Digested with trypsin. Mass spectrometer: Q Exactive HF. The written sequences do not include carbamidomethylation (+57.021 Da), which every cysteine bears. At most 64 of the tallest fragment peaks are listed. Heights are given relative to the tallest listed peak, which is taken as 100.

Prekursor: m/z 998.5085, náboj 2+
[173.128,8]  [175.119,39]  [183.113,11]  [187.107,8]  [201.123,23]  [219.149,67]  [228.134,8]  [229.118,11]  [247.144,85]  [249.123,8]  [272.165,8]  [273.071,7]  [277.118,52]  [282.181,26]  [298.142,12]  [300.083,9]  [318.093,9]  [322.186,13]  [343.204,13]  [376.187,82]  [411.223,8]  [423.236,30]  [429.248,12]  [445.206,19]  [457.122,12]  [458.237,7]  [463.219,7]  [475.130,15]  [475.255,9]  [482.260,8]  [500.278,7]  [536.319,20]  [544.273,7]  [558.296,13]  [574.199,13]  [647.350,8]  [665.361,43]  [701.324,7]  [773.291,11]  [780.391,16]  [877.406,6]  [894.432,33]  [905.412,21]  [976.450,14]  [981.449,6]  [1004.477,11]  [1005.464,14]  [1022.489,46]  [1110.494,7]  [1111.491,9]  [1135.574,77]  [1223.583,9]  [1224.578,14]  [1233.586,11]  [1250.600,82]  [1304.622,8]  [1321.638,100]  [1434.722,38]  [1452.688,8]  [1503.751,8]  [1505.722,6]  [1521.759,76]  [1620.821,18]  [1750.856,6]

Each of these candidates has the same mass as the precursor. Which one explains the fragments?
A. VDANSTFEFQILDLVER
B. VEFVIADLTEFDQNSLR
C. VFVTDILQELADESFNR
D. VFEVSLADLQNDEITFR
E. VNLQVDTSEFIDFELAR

Option D. Matched b and y ions stand at 1 for A, 6 for B, 4 for C, 17 for D and 2 for E.

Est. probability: 99%
Interpreted peaks: 175.119 is y1; 322.186 is y2; 423.236 is y3; 536.319 is y4; 665.361 is y5; 780.391 is y6; 894.432 is y7; 1022.489 is y8; 1135.574 is y9; 1250.600 is y10; 1321.638 is y11; 1434.722 is y12; 1521.759 is y13; 1620.821 is y14; 247.144 is b2; 376.187 is b3; 475.255 is b4; 647.350 is y5-18; 877.406 is y7-17; 1004.477 is y8-18; 1005.464 is y8-17; 1233.586 is y10-17; 1304.622 is y11-17; 1503.751 is y13-18; 544.273 is b5-18; 219.149 is a2; 173.128 is int. SL-28; 183.113 is int. SL-18; 187.107 is int. VS; 201.123 is int. SL; 229.118 is int. EV; 249.123 is int. TF; 277.118 is int. FE; 463.219 is int. FEVS